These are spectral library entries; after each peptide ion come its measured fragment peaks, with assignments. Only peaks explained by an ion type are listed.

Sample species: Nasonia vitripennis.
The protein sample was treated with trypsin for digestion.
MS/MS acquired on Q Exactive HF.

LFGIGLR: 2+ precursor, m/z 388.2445
#1 (86.0968,100) "immonium L/I"
#2 (120.0807,46) "immonium F"
#3 (158.0926,3) "y1-NH3"
#4 (175.1184,15) "y1"
#5 (233.1642,25) "a2"
#6 (261.1593,5) "b2"
#7 (345.2221,3) "y3"
#8 (515.3283,32) "y5"
#9 (662.3958,5) "y6"
Probability: 0.98